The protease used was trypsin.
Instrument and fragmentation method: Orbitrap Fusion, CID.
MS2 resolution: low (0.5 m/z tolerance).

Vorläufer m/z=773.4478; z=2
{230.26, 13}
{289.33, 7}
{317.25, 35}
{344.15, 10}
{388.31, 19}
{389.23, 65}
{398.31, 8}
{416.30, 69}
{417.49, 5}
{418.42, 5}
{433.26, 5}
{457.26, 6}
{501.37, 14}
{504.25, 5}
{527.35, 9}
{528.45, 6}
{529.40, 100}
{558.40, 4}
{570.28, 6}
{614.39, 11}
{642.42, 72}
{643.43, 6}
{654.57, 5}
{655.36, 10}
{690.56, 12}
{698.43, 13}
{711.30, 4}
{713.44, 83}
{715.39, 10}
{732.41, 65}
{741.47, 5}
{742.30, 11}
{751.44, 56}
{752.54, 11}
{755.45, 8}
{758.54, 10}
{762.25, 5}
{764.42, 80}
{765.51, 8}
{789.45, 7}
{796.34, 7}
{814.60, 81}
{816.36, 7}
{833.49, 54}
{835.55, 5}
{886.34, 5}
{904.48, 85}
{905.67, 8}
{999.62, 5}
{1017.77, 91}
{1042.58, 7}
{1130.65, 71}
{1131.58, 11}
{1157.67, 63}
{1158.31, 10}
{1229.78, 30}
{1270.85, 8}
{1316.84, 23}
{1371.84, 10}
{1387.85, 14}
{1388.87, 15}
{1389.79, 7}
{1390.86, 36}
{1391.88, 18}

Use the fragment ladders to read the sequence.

The precursor is at m/z 773.4478, its charge is 2+, and its neutral mass is 1544.881 Da.

y series, C-terminal residue first, counted from water plus a proton (19.018):
y? 389.23: +370.21 = a gap that this step does not resolve
y? 504.25: +115.02 = D
y? 732.41: +228.16 = perhaps D + L/I, or E + V, or M + P, or N + N (order unknown)
y? 833.49: +101.08 = T
y? 904.48: +70.99 = A
y? 1017.77: +113.29 = L/I
y? 1130.65: +112.88 = L/I
y? 1229.78: +99.13 = V
How far from the last y ion to MH+? 316.11 = S with the terminal +229.16

b ions in order from the N-terminus, measured from a proton (1.007):
b1 317.25: +316.24 = S with the terminal +229.16
b2 416.30: +99.05 = V
b3 529.40: +113.10 = L/I
b4 642.42: +113.02 = L/I
b5 713.44: +71.02 = A
b6 814.60: +101.16 = T
b8 1042.58: +227.98 = perhaps D + L/I, or E + V, or M + P, or N + N (order unknown)
b9 1157.67: +115.09 = D
b10 1270.85: +113.18 = L/I
b11 1371.84: +100.99 = T
The whole peptide (MH+ - H2O) lies 156.04 above the last b ion, matching R

Reading, N- to C-terminus: [TMT6plex]-SVLLAT<227.98>DLTR (unresolved stretches are given as masses). Each L may be isoleucine.

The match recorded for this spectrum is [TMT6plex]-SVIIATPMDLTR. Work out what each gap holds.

227.98: PM, 228.093 by calculation
The whole peptide comes to 1544.880 Da, against 1544.881 measured.

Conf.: confident, 99%
Labelled peaks: 529.40 is b3; 1017.77 is y9; 904.48 is y8; 713.44 is b5; 814.60 is b6; 764.42 is parent-H2O²⁺; 642.42 is b4; 1130.65 is y10; 416.30 is b2; 732.41 is y6; 389.23 is y3; 1157.67 is b9; 833.49 is y7; 317.25 is b1; 1229.78 is y11; 388.31 is a2; 501.37 is a3; 614.39 is a4; 1131.58 is y10 13C; 1371.84 is b11; 715.39 is y6-NH3; 905.67 is y8 13C; 398.31 is b2-H2O; 1270.85 is b10; 816.36 is y7-NH3; 289.33 is a1; 1042.58 is b8; 643.43 is b4 13C; 886.34 is y8-H2O; 504.25 is y4; 999.62 is y9-H2O